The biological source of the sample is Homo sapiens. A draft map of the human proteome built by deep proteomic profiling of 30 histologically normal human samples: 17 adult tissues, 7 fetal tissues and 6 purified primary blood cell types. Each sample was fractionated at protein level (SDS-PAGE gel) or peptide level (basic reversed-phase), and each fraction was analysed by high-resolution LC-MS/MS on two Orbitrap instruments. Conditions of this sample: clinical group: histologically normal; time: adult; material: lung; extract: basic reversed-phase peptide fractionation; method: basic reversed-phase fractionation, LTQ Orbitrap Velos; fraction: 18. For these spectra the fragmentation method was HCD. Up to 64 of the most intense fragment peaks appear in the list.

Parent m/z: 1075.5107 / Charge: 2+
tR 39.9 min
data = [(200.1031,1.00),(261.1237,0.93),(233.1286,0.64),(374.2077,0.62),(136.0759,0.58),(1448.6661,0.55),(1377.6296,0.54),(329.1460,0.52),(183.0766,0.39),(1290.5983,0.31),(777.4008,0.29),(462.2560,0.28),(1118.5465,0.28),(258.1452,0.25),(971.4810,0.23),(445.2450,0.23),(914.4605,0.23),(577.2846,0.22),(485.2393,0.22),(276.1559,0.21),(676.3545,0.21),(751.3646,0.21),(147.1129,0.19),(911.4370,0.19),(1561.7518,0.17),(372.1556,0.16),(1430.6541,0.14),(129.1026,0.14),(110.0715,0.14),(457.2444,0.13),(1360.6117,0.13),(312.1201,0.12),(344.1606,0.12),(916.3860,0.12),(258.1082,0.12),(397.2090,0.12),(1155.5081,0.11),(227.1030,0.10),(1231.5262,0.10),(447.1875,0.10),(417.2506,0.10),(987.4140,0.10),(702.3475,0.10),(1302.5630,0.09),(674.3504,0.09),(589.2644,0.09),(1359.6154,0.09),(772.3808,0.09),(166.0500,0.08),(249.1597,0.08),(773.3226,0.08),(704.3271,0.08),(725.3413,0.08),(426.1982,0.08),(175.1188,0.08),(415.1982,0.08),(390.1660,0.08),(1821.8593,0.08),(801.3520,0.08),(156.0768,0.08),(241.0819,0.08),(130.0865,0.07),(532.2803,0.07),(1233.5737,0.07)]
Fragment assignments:
y1 147.1129
y2 276.1559
y4 462.2560
y5 577.2846
y6 676.3545
y7 777.4008
y8 914.4605
y9 971.4810
y10 1118.5465
y11 1233.5737
y12 1290.5983
y13 1377.6296
y14 1448.6661
y15 1561.7518
y17 1821.8593
y17++ 911.4370
b2 200.1031
b3 329.1460
b4 426.1982
b5 589.2644
b6 702.3475
y1-H2O 129.1026
y1-NH3 130.0865
y2-H2O 258.1452
y13-H2O 1359.6154
y13-NH3 1360.6117
y14-H2O 1430.6541
y15-H2O++ 772.3808
b2-NH3 183.0766
b3-NH3 312.1201
a6 674.3504
int. EP 227.1030
int. PY-CO 233.1286
int. QE 258.1082
int. PY 261.1237
int. EPY-H2O 372.1556
int. PYL 374.2077
int. EPY 390.1660
int. PYLA 445.2450
int. PYLAS 532.2803
Imm-H 110.0715
Imm-Y 136.0759
Interpretation: AQEPYLASGDFGHTVDSVEK
Chance of being right: 99%
Theoretical neutral mass: 2148.9964 Da; Intensity explained: 83%; Protein: Spectrin beta chain, erythrocytic (SPTB, P11277); Observed mass: 2149.007 Da; Residues the ladder does not order: A1-Q2, S17-V18